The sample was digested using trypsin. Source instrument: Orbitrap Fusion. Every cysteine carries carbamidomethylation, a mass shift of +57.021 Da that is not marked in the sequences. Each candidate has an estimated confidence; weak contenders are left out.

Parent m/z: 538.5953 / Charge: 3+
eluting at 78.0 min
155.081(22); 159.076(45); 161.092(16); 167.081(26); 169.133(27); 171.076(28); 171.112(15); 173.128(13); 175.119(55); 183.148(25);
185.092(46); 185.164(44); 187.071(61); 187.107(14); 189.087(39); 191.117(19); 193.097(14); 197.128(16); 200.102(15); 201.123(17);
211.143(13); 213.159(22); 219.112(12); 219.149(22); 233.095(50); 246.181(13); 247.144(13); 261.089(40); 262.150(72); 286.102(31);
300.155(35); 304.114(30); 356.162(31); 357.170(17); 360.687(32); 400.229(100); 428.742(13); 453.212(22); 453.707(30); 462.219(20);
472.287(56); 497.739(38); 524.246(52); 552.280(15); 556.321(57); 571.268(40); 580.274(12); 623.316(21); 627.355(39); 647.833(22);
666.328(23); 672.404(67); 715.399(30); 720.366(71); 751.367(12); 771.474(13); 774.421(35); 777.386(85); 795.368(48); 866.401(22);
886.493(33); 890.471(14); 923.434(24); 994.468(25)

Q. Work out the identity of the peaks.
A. 400.229 = y4 | 175.119 = y1 | 233.095 = a2 | 795.368 = y7 | 261.089 = b2 | 571.268 = y10 2+ | 497.739 = y9 2+ | 356.162 = b3-H2O | 453.707 = y8-NH3 2+ | 994.468 = y9 | 923.434 = y8 | 666.328 = y6 | 453.212 = y8-H2O 2+ | 462.219 = y8 2+

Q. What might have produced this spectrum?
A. EMLVFAQEEHPGAR
Conf.: 99%
Further peaks fit a co-eluting peptide: DALFAPVGQR, charge 2, m/z 537.29; its peaks: 187.071 = b2 | 300.155 = b3 | 556.321 = y5 | 627.355 = y6 | 774.421 = y7